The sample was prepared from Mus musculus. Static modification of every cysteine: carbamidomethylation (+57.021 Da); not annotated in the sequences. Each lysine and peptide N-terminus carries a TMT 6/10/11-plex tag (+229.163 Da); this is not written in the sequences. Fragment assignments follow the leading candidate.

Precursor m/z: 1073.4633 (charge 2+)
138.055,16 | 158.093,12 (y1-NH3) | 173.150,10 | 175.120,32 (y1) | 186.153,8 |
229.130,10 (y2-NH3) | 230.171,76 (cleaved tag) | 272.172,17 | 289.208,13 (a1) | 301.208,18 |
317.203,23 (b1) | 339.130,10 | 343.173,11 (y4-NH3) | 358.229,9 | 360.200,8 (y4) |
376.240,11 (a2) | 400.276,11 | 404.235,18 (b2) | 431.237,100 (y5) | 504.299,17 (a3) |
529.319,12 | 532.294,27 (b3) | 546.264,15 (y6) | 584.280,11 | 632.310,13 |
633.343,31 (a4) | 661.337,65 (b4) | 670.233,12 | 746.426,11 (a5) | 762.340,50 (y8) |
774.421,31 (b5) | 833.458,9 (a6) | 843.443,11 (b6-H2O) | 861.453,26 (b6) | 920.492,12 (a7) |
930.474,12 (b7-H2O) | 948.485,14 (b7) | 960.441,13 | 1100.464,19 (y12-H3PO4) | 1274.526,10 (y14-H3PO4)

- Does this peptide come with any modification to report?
  Yep: phosphorylation on S10.

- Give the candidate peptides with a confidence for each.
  {"SSQELSSPGS[+79.9663]DSEDAGGAR": "95%"}

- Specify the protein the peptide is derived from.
  C-Jun-amino-terminal kinase-interacting protein 2 (Mapk8ip2, Q9ERE9), residues 248 to 266.